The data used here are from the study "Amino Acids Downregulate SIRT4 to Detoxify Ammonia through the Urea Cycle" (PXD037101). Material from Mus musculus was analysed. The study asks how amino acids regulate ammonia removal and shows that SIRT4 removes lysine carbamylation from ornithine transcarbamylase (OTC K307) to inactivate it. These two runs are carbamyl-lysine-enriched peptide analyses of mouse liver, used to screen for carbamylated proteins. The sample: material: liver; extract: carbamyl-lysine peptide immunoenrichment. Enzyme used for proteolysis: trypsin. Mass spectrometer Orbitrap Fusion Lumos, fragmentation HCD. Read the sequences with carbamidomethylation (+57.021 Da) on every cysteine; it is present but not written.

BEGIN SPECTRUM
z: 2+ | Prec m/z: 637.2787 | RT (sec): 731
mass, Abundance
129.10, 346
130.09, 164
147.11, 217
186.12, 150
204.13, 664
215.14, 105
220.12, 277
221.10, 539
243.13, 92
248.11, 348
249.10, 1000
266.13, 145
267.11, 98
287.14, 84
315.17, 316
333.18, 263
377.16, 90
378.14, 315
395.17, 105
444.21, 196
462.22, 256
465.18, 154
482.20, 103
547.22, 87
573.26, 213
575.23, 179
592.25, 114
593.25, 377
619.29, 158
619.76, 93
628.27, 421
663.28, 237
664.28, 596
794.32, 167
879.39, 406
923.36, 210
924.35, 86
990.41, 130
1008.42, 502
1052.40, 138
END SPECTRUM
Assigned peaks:
147.11 y1 +K
204.13 y2 +G
333.18 y3 +E
462.22 y4 +E
879.39 y8
1008.42 y9 +E
266.13 b2 +QH
395.17 b3 +E
482.20 b4 +S
129.10 y1-H2O
130.09 y1-NH3
186.12 y2-H2O
315.17 y3-H2O
444.21 y4-H2O
990.41 y9-H2O
248.11 b2-H2O
249.10 b2-NH3
377.16 b3-H2O
378.14 b3-NH3
465.18 b4-NH3
592.25 b5-H2O
663.28 b6-H2O
794.32 b7-H2O
923.36 b8-H2O
924.35 b8-NH3
1052.40 b9-H2O
628.27 prec-H2O++
267.11 int HE
287.14 int SQA
ID: QHESQAMEEGK (0.99)
Mods: none
Chemical formula: C50H80N16O21S
Monoisotopic mass: 1272.5405 Da
Cleavages seen: 7 of 10
From protein: Peptidyl-prolyl cis-trans isomerase FKBP5 (Fkbp5, Q64378)
Location: 441-451
Organism: Mus musculus
Neutral mass: 1272.543 Da